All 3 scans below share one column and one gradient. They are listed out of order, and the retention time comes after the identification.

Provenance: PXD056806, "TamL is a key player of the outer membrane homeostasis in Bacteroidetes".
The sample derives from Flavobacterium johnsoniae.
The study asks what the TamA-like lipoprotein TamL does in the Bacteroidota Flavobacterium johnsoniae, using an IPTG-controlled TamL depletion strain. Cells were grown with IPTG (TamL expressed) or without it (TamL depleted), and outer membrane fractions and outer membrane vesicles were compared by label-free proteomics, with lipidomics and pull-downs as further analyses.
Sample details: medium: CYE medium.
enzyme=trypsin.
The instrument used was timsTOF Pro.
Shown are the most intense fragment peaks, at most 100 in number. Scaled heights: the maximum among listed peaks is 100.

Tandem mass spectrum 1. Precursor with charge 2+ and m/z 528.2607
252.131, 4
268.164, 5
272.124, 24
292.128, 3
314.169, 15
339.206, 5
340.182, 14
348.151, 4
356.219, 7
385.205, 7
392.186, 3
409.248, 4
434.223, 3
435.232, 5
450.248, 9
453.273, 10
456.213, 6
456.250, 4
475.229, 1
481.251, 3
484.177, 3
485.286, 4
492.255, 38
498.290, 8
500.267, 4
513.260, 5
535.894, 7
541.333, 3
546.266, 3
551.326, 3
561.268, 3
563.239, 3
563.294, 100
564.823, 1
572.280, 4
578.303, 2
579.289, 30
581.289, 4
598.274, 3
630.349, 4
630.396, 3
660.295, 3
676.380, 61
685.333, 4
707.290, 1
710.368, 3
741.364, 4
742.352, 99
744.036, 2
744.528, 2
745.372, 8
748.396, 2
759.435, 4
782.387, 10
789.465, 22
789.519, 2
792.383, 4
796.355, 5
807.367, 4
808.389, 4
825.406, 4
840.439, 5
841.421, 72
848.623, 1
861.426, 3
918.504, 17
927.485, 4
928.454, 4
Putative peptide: DVVYQ(deam)FQR
Estimated confidence: 90%
Fragment annotation: y3 +FQR at 450.248, y4 +Q(deam) at 579.289, y5 +Y at 742.352, y6 +V at 841.421, b3 +DVV at 314.169
Recorded at 42.7 min

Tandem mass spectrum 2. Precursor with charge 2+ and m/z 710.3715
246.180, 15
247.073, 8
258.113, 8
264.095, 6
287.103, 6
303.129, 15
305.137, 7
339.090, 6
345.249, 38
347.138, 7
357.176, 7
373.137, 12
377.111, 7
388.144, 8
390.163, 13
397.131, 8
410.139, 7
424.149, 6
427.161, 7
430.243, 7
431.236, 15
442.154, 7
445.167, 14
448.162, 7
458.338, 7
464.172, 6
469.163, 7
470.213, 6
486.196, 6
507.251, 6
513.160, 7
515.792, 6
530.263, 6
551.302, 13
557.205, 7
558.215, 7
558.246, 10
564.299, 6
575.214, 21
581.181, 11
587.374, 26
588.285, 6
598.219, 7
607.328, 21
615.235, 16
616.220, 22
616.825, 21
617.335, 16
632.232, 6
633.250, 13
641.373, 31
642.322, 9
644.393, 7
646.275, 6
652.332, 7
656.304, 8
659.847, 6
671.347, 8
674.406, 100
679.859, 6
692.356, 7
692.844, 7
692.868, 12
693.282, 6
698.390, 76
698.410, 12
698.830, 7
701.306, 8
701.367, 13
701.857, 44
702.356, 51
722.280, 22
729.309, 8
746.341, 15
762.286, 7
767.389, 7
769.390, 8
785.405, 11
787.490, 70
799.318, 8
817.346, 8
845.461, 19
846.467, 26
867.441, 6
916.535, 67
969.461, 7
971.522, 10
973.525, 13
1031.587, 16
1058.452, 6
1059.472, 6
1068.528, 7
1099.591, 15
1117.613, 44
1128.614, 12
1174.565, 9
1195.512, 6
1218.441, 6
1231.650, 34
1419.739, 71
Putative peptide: TSNSNELSEIVVK
Estimated confidence: 99%
Fragment annotation: y2 +VK at 246.180, y3 +V at 345.249, y4 +I at 458.338, y5 +E at 587.374, y6 +S at 674.406, y7 +L at 787.490, y8 +E at 916.535, y9++ +N at 515.792, y10 +S at 1117.613, y11 +N at 1231.650, y12++ +S at 659.847, b3 +TSN at 303.129, b4 +S at 390.163, b6 +NE at 633.250, b7 +L at 746.341, b11 at 1174.565, y10-H2O at 1099.591, y11-H2O++ at 607.328, b4-NH3 at 373.137, b5-H2O at 486.196, b6-H2O at 615.235, b6-NH3 at 616.220, b7-NH3 at 729.309, b10-NH3 at 1058.452, precursor-H2O++ at 701.367, precursor-NH3++ at 701.857, precursor at 1419.739, int(NEL) at 357.176, int(NSNE) at 445.167, precursor-NH3++ iso1 at 702.356
Recorded at 51.0 min

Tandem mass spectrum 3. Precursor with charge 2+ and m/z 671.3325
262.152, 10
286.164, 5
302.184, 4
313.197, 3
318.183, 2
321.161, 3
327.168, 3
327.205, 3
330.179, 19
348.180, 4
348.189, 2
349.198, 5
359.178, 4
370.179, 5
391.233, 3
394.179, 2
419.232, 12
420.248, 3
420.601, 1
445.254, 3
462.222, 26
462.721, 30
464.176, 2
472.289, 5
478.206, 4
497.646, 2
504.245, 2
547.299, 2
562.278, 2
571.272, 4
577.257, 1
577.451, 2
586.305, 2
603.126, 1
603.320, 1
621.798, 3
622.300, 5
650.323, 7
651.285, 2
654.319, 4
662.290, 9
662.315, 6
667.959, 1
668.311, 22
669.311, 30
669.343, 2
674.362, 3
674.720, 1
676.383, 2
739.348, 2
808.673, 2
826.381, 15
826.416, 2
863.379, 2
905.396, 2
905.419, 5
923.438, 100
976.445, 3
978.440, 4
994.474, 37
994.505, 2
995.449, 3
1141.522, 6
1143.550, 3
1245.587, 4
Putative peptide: VTFAPSAPGHDSR
Estimated confidence: 99%
Fragment annotation: y2 +SR at 262.152, y6 at 668.311, y7 +A at 739.348, y7++ at 370.179, y8 +S at 826.381, y9 +P at 923.438, y9++ at 462.222, y10 +A at 994.474, y11 +F at 1141.522, y11++ at 571.272, y12++ +T at 621.798, b3 +VTF at 348.189, b4 +A at 419.232, b6 +PS at 603.320, b7 +A at 674.362, y6-NH3 at 651.285, y9-H2O at 905.419, y10-H2O at 976.445, y11-H2O++ at 562.278, b3-H2O at 330.179, a4 at 391.233, precursor-H2O++ at 662.315, int(APSA) at 327.168, y9++ iso1 at 462.721
Recorded at 23.6 min